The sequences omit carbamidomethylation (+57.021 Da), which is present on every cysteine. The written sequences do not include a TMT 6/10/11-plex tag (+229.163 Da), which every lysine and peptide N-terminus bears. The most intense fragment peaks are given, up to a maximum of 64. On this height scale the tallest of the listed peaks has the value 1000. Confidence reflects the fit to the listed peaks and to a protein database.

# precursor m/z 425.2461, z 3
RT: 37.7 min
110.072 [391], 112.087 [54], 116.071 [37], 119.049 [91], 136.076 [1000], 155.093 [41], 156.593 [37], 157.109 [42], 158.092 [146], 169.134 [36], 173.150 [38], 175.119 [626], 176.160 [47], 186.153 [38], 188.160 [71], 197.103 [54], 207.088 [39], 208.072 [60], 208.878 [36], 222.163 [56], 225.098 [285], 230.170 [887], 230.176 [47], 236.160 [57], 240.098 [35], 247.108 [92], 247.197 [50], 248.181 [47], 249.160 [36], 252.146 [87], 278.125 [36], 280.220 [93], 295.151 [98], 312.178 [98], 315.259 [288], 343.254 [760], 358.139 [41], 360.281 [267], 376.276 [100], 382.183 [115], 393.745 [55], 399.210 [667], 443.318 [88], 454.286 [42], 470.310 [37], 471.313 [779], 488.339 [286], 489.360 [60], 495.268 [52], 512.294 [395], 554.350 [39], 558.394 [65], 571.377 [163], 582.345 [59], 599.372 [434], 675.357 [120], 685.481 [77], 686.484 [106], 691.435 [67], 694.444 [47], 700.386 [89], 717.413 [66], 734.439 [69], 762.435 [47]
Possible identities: {"IQQYISHR": 0.99}
Modified residues: only the fixed ones | Theoretical neutral mass: 1272.7142 Da | Precursor mass error: +1.8 ppm | Share of listed intensity explained: 76% | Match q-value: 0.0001 | From protein: Endoribonuclease LACTB2 (LACTB2, Q53H82) | Protein positions: 210-217 | Observed mass: 1272.716 Da | Order taken from the database: none
Peak labels:
136.076: imm. Y
230.170: whole tag
471.313: b(2)+
343.254: b(1)+
399.210: y(3)+
175.119: y(1)+
599.372: b(3)+
512.294: y(4)+
110.072: imm. H
315.259: a(1)+
225.098: SH internal
571.377: a(3)+
158.092: y(1)-NH3+
675.357: y(5)+
382.183: y(3)-NH3+
295.151: y(2)-NH3+
312.178: y(2)+
443.318: a(2)+
734.439: a(4)+
582.345: b(3)-NH3+
112.087: imm. R-NH3
197.103: SH-CO internal
495.268: y(4)-NH3+
762.435: b(4)+
454.286: b(2)-NH3+
157.109: y(1)-H2O+
207.088: SH-H2O internal
156.593: y(2)++

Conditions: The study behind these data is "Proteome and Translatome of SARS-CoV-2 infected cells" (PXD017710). The sample was prepared from Homo sapiens. The sample: run type: fraction series; material: cells; fraction: 8. Proteins were digested with trypsin. Acquisition: HCD on Q Exactive HF.